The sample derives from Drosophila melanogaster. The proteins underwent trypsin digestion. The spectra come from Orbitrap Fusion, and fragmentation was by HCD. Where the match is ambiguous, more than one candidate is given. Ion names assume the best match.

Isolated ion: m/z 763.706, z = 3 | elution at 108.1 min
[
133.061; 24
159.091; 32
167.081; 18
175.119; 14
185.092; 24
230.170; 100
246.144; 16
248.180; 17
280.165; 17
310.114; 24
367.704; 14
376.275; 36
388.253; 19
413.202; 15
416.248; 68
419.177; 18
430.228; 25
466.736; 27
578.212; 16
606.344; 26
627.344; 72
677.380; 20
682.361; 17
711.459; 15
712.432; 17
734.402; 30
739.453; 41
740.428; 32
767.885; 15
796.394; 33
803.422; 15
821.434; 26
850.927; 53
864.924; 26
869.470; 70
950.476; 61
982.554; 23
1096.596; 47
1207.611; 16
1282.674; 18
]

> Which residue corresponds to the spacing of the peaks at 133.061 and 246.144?
A difference of 113.083 is observed; it matches leucine or isoleucine (L/I), residue mass 113.084.

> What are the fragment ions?
133.061: y1, 159.091: imm. W, 167.081: int PS-H2O, 185.092: int PS, 230.170: cleaved tag, 246.144: y2, 310.114: int HDG, 388.253: a1, 413.202: y4-NH3, 416.248: b1, 430.228: y4, 627.344: b3, 712.432: a4, 740.428: b4, 767.885: b10(2+), 796.394: b11(2+), 864.924: b12(2+), 869.470: b5, 982.554: b6, 1096.596: b7, 1282.674: b8

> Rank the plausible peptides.
(tmt)-WPNIEINWHDGHMPSLN, high, 99%

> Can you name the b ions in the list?
b1, b3, b4, b5, b6, b7, b8, b10, b11 and b12.